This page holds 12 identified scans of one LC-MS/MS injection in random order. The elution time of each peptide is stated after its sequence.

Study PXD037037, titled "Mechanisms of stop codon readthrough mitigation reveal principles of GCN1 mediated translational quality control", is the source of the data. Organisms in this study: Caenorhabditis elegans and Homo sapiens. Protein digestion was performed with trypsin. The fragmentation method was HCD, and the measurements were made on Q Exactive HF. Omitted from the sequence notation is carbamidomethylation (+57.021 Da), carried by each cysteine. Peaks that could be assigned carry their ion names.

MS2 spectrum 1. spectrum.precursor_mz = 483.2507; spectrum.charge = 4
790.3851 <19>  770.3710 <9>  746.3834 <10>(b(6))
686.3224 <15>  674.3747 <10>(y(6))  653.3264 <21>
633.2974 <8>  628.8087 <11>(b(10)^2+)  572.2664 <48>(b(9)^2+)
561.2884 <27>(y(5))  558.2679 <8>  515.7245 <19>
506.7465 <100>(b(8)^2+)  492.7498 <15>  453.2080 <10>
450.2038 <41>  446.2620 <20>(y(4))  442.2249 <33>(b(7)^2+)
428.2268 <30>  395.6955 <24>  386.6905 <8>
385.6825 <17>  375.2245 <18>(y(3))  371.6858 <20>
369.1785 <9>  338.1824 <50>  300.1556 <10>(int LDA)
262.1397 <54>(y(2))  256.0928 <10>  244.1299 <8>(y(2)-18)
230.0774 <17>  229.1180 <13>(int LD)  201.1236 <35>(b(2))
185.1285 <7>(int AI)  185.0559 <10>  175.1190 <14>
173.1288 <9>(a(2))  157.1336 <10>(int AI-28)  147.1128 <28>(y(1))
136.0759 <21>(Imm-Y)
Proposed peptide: ISERPYHEMLLDAIDK
Confidence in the match: 99%
RT: 103.2 min

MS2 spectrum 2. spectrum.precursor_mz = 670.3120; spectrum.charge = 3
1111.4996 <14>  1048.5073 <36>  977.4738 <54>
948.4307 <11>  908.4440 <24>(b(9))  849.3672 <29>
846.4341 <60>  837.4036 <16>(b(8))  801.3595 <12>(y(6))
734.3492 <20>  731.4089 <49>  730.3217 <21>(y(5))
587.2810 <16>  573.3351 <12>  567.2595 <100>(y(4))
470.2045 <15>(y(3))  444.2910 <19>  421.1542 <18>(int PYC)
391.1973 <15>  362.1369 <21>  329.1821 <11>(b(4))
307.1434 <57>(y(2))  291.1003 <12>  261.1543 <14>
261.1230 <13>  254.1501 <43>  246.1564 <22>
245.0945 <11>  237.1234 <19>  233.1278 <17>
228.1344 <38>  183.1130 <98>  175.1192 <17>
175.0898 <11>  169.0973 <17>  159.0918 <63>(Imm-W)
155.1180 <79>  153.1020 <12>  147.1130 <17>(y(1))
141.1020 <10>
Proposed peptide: GSLAIHEEAWNAYPYCK
Confidence in the match: 99%
Probably mixed in: LNYVDFPEDAR/2 at m/z 669.82, with y(1) = 175.1192; b(2) = 228.1344; y(2) = 246.1564; b(3) = 391.1973; y(5) = 587.2810; y(6) = 734.3492; y(7) = 849.3672; y(9) = 1111.4996
RT: 100.1 min

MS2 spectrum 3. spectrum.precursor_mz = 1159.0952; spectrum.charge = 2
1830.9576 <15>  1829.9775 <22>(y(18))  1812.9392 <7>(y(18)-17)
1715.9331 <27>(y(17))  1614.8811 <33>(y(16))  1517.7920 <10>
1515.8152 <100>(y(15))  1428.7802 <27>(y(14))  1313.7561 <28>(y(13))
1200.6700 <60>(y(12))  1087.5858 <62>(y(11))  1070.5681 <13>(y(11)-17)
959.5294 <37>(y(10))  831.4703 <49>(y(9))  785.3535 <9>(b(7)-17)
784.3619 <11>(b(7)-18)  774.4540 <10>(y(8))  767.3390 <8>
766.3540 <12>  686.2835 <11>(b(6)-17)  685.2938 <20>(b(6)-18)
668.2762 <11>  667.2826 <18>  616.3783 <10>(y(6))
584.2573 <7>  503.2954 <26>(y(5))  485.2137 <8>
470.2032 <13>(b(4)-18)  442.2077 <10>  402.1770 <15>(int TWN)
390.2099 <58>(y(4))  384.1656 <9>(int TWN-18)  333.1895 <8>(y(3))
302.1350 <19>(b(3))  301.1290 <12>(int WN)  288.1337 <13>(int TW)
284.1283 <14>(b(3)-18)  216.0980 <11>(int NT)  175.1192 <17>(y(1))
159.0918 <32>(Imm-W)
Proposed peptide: EATWNTVSDIIQQGGTIIGSAR
Confidence in the match: 99%
RT: 142.7 min

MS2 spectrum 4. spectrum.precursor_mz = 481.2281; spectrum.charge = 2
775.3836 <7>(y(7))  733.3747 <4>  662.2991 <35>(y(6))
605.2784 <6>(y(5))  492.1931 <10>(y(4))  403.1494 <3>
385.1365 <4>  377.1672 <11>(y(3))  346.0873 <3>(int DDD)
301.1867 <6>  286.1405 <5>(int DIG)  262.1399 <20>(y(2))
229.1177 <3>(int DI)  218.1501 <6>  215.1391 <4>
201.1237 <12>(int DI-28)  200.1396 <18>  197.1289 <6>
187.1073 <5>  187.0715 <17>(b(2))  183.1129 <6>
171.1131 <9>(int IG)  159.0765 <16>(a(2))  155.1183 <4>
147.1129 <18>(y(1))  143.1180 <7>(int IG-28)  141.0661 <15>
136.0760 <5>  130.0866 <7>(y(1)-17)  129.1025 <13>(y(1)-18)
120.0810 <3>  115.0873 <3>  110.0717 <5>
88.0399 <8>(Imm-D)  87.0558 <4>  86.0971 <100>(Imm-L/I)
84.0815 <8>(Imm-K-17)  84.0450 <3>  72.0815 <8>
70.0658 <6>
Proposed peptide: ADIGLDDDK
Confidence in the match: 99%
RT: 42.5 min

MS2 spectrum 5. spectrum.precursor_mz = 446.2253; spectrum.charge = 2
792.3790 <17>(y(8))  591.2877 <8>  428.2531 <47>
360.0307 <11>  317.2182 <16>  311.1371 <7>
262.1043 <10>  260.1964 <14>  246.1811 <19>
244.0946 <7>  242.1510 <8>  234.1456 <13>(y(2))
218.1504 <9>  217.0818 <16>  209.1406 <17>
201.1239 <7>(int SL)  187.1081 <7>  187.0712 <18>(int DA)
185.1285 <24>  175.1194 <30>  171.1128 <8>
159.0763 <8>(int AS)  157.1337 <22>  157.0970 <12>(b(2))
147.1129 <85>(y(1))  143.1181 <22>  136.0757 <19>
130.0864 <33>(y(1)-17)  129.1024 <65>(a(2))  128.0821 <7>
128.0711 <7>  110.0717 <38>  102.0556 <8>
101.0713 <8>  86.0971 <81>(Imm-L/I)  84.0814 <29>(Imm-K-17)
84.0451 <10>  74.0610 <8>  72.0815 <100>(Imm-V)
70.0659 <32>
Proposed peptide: VGDDASLSK
Confidence in the match: 99%
RT: 20.9 min

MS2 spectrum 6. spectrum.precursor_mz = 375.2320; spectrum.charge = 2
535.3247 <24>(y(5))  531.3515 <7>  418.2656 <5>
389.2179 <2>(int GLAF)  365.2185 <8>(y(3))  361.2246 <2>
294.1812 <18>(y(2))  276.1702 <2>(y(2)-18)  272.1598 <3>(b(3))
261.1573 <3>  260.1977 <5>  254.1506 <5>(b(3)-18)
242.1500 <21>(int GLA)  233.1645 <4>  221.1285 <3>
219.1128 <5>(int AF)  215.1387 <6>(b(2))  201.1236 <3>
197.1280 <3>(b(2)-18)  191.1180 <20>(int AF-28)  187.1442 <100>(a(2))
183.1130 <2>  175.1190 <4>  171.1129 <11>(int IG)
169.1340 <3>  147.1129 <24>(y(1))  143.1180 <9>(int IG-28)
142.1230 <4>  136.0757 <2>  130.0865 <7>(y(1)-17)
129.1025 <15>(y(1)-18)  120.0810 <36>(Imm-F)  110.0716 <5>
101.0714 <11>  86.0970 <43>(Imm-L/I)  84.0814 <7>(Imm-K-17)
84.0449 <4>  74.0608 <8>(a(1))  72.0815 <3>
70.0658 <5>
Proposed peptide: TIGLAFK
Confidence in the match: 98%
RT: 81.8 min

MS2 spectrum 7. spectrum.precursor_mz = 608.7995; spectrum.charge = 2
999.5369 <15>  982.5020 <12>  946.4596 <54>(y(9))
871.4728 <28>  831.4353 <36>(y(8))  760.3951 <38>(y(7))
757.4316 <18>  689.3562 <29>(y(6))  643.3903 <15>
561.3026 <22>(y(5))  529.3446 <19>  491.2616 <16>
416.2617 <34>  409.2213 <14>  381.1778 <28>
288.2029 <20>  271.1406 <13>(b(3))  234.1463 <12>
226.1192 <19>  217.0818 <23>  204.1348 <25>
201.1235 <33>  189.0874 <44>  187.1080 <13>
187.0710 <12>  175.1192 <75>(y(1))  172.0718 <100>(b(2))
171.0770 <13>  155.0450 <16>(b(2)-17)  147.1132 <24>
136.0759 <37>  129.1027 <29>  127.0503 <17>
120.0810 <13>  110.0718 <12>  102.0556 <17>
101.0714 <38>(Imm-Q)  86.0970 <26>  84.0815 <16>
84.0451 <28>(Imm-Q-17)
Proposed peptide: GNVDAAQTAVDR
Confidence in the match: 99%
RT: 33.8 min

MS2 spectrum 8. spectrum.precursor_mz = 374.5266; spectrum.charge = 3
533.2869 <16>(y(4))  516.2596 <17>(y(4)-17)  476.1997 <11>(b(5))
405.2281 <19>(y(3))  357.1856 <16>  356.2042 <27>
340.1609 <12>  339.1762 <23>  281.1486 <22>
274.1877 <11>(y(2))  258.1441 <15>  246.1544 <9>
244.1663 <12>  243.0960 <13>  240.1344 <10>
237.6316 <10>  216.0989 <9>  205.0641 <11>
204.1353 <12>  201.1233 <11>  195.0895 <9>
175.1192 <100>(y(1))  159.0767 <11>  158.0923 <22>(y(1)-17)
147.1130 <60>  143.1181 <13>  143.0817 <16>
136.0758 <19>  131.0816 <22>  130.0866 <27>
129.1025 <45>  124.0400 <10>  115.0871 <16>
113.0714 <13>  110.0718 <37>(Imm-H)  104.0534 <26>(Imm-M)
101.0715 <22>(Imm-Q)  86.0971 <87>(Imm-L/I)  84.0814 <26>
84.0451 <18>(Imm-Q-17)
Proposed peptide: SGHHGIQMVR
Confidence in the match: 99%
RT: 17.0 min

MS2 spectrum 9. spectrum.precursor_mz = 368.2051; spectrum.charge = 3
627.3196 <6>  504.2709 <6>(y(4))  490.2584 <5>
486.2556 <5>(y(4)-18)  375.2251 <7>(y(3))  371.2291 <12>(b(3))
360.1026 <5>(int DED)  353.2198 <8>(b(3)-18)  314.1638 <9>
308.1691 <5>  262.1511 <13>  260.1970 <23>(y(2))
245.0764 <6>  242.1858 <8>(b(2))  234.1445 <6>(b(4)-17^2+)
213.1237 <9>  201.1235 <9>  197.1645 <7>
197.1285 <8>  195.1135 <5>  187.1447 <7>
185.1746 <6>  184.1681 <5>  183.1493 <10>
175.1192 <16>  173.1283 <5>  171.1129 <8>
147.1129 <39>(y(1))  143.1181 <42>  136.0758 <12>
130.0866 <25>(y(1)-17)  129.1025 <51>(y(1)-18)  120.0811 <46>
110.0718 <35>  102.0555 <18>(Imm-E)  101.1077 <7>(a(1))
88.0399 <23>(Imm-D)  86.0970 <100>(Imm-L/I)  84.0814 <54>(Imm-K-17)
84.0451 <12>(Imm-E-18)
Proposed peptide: KIELDEDLK
Confidence in the match: 99%
RT: 60.0 min

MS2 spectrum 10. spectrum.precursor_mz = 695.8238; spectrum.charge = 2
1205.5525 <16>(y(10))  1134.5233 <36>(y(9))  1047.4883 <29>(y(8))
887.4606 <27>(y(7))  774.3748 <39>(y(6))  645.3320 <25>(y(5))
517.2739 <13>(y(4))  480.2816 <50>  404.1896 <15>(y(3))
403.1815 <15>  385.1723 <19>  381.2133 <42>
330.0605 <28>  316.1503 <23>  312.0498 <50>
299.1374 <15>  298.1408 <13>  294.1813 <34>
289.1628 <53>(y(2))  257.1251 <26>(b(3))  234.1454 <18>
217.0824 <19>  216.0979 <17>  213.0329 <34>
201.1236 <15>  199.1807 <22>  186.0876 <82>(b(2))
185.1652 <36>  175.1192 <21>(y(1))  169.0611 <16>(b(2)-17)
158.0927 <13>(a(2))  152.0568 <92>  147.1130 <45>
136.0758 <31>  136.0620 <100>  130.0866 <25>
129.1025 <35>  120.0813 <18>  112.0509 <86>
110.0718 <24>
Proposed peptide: ANASCLEQIDNR
Confidence in the match: 99%
RT: 54.5 min

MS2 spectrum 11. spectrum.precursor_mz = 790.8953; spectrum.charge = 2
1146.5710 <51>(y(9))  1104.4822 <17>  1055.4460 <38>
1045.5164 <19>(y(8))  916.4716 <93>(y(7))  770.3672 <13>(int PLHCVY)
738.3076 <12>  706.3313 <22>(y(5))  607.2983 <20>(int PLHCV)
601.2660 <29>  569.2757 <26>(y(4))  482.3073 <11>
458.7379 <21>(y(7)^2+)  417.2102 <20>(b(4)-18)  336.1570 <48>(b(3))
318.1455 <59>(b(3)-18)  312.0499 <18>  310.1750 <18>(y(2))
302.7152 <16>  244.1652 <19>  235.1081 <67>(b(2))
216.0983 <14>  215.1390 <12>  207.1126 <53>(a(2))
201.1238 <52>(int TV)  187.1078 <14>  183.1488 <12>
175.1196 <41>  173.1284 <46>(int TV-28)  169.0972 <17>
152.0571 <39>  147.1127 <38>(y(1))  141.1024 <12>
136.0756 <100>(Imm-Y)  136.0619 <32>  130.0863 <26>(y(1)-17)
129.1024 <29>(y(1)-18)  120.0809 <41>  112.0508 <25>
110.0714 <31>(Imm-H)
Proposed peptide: YATVTEPLHCVYK
Confidence in the match: 99%
RT: 77.1 min

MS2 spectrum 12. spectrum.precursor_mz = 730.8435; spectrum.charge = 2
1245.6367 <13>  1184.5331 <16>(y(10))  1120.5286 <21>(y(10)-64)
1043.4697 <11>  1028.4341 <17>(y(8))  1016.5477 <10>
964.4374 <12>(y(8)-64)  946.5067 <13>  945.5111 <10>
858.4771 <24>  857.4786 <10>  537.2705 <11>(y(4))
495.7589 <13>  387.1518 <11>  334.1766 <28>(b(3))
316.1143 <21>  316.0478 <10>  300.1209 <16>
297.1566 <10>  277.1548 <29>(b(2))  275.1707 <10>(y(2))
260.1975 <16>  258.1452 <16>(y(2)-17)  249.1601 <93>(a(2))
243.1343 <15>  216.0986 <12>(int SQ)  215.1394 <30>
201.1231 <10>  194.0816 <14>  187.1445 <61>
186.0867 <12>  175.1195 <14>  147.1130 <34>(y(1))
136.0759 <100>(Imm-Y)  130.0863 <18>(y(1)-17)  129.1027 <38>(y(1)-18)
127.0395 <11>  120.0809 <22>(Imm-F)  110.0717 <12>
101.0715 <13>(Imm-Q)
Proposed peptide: YIGVSQM(ox)EFDQK
Confidence in the match: 99%
RT: 75.0 min